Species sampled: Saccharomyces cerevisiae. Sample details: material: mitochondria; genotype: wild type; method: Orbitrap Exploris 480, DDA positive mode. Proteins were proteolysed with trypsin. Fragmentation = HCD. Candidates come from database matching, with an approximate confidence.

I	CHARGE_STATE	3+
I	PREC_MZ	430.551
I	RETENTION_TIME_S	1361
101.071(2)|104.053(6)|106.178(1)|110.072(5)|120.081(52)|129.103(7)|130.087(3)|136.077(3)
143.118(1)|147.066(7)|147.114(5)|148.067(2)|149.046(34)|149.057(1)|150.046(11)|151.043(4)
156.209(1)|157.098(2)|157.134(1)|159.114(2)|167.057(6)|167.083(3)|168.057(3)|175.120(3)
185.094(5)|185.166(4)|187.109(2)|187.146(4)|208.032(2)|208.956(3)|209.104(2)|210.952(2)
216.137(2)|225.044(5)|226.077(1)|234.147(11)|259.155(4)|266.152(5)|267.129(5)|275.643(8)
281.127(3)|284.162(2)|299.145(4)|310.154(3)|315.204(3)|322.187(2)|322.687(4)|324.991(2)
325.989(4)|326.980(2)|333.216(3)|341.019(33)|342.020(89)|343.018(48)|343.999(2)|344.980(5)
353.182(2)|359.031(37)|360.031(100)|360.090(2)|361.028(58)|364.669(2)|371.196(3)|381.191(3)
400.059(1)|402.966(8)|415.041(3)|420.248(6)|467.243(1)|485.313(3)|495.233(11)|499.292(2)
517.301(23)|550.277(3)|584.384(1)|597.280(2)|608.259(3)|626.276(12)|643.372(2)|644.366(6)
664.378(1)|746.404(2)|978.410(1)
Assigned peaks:
  147.11 y1
  234.15 y2
  333.22 y3
  420.25 y4
  517.30 y5
  259.16 y5 2+
  310.15 b3
  381.19 b4
  495.23 b5
  626.28 b6
  129.10 y1-H2O
  130.09 y1-NH3
  216.14 y2-H2O
  315.20 y3-H2O
  499.29 y5-H2O
  550.28 y10-H2O 2+
  608.26 b6-H2O
  467.24 a5
  266.15 internal-PSV-H2O
  284.16 internal-PSV
  371.20 internal-PSVS
  104.05 imm M
  110.07 imm H
  120.08 imm F
Suggested sequence: ATHANMFPSVSK (confidence 99%)
Modifications: none
Monoisotopic mass: 1288.6234 Da
Explained intensity: 24%
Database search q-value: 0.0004
Protein match: Homocitrate dehydratase, mitochondrial (ACO2, P39533)
Protein's organism: Saccharomyces cerevisiae
Measured neutral mass: 1288.631 Da
Peptide ends: one end was not made by the enzyme